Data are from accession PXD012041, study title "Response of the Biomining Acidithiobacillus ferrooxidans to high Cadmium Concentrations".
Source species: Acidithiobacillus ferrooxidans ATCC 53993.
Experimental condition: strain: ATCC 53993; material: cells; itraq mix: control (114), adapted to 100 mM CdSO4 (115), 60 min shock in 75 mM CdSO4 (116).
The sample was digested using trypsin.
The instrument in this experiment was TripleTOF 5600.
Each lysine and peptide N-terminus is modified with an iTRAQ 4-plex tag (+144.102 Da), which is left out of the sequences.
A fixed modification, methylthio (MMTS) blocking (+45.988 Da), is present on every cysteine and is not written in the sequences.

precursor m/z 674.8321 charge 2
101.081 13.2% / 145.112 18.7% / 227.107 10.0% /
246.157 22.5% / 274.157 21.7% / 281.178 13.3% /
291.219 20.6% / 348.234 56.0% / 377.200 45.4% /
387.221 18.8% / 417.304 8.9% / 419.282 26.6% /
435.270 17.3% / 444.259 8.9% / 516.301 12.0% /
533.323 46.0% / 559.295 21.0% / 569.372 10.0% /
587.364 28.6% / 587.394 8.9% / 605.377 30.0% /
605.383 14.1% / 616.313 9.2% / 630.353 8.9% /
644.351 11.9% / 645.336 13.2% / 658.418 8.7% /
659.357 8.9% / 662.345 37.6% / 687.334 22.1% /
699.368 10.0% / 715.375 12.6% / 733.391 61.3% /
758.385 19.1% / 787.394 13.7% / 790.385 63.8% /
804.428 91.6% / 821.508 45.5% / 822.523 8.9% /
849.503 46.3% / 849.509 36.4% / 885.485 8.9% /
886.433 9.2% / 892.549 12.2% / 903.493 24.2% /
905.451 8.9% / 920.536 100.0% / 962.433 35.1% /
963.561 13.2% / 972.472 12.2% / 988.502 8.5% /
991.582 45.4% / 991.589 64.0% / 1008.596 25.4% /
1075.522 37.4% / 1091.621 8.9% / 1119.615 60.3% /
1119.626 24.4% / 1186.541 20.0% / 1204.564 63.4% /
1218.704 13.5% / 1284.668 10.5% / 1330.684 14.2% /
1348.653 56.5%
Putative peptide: ELGDGAAVDAMR (confidence 0.99)
Elemental formula: C52[13C]3H93N16[15N]O20S
Calculated monoisotopic mass: 1347.6574 Da
Error: -5.8 ppm
Intensity explained: 19%
Cleavages seen: 8 of 11
From protein: Fructose-1,6-bisphosphatase (glpX, A0A2W1K1G0)
Residues: 32-43
Protein's organism: Acidithiobacillus ferrooxidans
Observed mass: 1347.650 Da
Order not shown by the fragments: V8-D9, A10-R12
Peaks accounted for: 790.385 y(8), 377.200 y(3), 1075.522 y(11), 962.433 y(10), 246.157 a(1), 687.334 b(6), 274.157 b(1), 559.295 b(4), 758.385 b(7), 972.472 b(9), 616.313 b(5), 444.259 b(3)